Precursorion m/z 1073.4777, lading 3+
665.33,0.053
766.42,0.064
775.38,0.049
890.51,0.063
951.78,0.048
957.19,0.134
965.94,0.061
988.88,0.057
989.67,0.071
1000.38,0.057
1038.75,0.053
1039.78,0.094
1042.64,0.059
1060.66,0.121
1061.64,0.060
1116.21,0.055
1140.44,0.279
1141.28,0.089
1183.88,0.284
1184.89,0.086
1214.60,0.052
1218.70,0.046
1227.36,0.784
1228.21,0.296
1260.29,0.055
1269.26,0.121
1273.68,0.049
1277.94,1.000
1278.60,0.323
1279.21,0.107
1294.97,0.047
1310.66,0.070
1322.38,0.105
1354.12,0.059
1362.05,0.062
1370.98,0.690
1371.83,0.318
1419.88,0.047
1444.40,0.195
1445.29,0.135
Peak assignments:
1140.44	y19^2
1183.88	y20^2
1227.36	y21^2
1277.94	y22^2
1370.98	y23^2
1444.40	y24^2
665.33	b5
766.42	b6
Likeliest peptide: MAEFWTSSSDTSFTELEMSTAHYEFRK
Match confidence: 0.90
Other possibilities: n/a
Molecular formula: C142H204N34O48S2; Calculated mass: 3217.4009 Da; Error: +3.2 ppm; Cleavages seen: 6 of 26; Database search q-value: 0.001; Observed mass: 3217.411 Da; Order taken from the database: M1-E3, S9-K27

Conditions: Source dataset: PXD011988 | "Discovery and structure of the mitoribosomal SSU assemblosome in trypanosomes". The sample material stems from Trypanosoma brucei brucei TREU927. Sample conditions: strain: TREU927; material: affinity-purified mitoribosomal small subunit assembly intermediate. Enzyme: trypsin. Mass spectrometer used: LTQ Orbitrap Elite. Low-resolution MS/MS; allow 0.5 m/z on fragment masses.